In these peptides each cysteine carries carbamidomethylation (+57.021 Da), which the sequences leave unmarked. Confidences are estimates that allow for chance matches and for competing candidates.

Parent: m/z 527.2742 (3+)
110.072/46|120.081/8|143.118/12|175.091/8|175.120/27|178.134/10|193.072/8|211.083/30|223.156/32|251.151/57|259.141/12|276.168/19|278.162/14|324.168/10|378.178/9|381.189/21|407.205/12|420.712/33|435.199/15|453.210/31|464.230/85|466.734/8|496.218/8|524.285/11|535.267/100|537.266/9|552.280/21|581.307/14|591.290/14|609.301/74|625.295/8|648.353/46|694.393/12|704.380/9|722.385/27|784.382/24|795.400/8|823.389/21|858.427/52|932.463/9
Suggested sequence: HLSDVGIGH[+15.9949]LAGMTR (99%)
PTMs: oxidation on H9
Error: +4.5 ppm
Protein match: F-box/LRR-repeat protein 14 (FBXL14, Q8N1E6)
Location: 181-195
Neutral mass: 1578.801 Da
Order not fixed by the main ion series: H1-L2, S3-D4, G8-H9
Fragment assignments:
110.072/46 "imm H"|120.081/8 "?"|143.118/12 "?"|175.091/8 "?"|175.120/27 "y1"|178.134/10 "?"|193.072/8 "?"|211.083/30 "int. GH[+15.9949]"|223.156/32 "a2"|251.151/57 "b2"|259.141/12 "y2-NH3"|276.168/19 "y2"|278.162/14 "?"|324.168/10 "int. IGH[+15.9949]"|378.178/9 "?"|381.189/21 "int. GIGH[+15.9949]"|407.205/12 "y3"|420.712/33 "y8-H2O++"|435.199/15 "b4-H2O"|453.210/31 "b4"|464.230/85 "y4"|466.734/8 "b9++"|496.218/8 "?"|524.285/11 "a5"|535.267/100 "y5"|537.266/9 "?"|552.280/21 "b5"|581.307/14 "a6"|591.290/14 "b6-H2O"|609.301/74 "b6"|625.295/8 "?"|648.353/46 "y6"|694.393/12 "a7"|704.380/9 "b7-H2O"|722.385/27 "b7"|784.382/24 "y7-NH3"|795.400/8 "?"|823.389/21 "?"|858.427/52 "y8"|932.463/9 "b9"

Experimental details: The analysed material came from Homo sapiens. Peptides were produced with trypsin as the protease. Acquired with HCD fragmentation.